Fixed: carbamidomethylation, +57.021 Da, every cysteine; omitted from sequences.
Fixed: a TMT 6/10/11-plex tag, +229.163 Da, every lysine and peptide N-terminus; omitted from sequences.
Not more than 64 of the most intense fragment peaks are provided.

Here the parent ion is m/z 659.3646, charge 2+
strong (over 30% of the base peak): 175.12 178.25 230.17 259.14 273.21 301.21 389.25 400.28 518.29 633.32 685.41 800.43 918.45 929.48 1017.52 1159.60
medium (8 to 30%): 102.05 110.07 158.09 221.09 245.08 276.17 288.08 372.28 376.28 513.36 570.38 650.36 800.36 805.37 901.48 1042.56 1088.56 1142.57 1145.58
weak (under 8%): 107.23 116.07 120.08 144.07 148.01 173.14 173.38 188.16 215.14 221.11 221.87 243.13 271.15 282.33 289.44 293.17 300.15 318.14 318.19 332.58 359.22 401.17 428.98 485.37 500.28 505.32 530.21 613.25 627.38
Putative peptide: AVLGDDEITR (prob. 0.99)
Modified residues: only the fixed ones; Formula: C53[13C]4H97N14[15N]O20; Calculated monoisotopic mass: 1316.7139 Da; Bonds covered: 9 of 9; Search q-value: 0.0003; Observed mass: 1316.715 Da; Residues whose order the peaks leave open: none
Ions assigned: 929.48 = b(7), 230.17 = intact tag, 518.29 = y(4), 800.43 = b(6), 175.12 = y(1), 633.32 = y(5), 301.21 = b(1), 400.28 = b(2), 918.45 = y(8), 1017.52 = y(9), 685.41 = b(5), 273.21 = a(1), 259.14 = y(2)-NH3, 389.25 = y(3), 513.36 = b(3), 805.37 = y(7), 901.48 = a(7), 276.17 = y(2), 372.28 = a(2), 158.09 = y(1)-NH3, 1042.56 = b(8), 102.05 = E immonium, 288.08 = int GDD, 245.08 = int DE, 570.38 = b(4), 650.36 = precursor-H2O^2+, 243.13 = int EI, 215.14 = int IT, 485.37 = a(3), 500.28 = y(4)-H2O, 401.17 = int LGDD

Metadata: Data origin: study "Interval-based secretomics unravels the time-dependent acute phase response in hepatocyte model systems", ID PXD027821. organism=Homo sapiens. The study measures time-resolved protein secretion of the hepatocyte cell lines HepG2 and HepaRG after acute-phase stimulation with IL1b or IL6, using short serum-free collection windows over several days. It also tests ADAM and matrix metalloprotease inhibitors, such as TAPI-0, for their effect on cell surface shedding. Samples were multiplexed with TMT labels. Experimental condition: material: secretome (cell culture supernatant). Enzyme: trypsin. For these measurements the instrument was Q Exactive.